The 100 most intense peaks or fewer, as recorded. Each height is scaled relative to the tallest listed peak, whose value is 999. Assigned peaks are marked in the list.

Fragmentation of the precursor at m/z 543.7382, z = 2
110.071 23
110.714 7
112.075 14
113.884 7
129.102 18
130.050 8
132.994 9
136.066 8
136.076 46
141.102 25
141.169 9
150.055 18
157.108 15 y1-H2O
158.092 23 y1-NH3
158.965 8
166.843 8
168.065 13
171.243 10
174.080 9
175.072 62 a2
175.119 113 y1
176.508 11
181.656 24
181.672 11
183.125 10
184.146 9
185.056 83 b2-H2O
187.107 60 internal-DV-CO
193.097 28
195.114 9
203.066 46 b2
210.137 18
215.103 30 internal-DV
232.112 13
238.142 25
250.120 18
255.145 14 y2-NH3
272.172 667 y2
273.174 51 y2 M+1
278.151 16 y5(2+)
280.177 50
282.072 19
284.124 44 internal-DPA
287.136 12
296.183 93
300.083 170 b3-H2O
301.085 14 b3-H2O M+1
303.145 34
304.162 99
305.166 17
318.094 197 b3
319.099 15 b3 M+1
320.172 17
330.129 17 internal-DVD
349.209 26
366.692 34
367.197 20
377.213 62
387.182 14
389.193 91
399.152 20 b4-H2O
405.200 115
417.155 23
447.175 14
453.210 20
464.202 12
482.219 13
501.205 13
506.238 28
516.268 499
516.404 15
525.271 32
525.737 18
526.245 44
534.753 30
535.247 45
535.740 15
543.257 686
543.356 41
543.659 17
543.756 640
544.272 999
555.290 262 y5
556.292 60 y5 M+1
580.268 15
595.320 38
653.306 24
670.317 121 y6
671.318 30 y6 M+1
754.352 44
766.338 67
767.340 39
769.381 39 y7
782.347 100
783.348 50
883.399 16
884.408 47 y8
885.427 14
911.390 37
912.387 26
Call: DSDVDPADPR
Conf.: 99%
Other contenders: nothing close
PTMs: none
Elemental formula: C43H67N13O20
Monoisotopic mass: 1085.4625 Da
Share of listed intensity explained: 32%
Bonds covered: 6 of 9
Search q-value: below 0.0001
Order taken from the database: D1-S2, P6-D8
Probable second peptide in the scan: YRGEFEER (2+, m/z 543.25): 304.162 (y2), 320.172 (b2), 506.238 (b4), 653.306 (b5), 766.338 (y6), 782.347 (b6), 911.390 (b7)

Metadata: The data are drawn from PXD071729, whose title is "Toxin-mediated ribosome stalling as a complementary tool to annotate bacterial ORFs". Source species: Mycobacterium tuberculosis H37Rv. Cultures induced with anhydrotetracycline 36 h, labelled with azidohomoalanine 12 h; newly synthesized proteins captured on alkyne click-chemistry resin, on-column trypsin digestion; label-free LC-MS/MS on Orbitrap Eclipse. Proteins were proteolysed with trypsin. The mass spectrometer used for acquisition was Orbitrap Eclipse.